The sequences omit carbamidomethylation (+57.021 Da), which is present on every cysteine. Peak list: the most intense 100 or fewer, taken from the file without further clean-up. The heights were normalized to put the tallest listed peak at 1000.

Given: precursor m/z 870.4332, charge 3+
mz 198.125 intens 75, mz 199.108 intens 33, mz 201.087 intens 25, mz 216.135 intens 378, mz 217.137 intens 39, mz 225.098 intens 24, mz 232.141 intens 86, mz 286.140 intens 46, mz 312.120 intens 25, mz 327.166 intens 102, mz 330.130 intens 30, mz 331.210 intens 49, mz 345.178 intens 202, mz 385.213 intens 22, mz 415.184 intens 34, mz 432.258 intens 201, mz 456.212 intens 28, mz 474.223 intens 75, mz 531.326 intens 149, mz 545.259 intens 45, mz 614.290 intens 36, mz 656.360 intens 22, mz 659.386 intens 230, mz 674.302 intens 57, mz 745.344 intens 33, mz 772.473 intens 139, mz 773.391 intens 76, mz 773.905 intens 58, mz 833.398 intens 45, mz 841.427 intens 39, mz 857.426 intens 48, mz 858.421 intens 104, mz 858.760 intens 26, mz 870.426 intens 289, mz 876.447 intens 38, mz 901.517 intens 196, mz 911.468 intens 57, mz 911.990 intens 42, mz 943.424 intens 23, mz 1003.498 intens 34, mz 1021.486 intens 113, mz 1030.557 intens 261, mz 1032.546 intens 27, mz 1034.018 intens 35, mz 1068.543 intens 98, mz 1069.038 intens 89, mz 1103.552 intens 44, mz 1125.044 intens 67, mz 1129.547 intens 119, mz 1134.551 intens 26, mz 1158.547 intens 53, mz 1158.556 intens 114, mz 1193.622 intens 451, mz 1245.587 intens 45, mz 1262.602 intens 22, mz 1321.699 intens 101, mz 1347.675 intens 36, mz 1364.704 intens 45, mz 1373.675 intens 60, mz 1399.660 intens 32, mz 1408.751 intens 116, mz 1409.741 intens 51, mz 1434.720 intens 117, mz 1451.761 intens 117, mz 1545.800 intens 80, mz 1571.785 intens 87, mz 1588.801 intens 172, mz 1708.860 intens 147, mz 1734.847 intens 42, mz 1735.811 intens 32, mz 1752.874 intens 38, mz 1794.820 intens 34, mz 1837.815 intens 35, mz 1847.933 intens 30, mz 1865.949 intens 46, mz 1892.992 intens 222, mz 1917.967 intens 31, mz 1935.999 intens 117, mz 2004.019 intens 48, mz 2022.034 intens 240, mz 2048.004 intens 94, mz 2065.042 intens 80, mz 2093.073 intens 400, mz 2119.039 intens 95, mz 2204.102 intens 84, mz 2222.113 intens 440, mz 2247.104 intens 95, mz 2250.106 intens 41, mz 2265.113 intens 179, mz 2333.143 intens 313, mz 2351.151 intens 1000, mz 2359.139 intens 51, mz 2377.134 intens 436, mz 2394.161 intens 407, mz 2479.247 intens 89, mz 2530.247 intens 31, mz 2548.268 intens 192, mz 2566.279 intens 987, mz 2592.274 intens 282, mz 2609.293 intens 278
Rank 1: not identified

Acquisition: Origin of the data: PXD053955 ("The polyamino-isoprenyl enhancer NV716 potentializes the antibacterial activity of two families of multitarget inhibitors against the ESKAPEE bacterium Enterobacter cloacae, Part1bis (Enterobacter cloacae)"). The sample derives from Enterobacter cloacae. Proteolysis: trypsin. Instrument for these spectra: Q Exactive Plus. Fragment m/z values are singly charged equivalents where a charge could be assigned, and as recorded otherwise.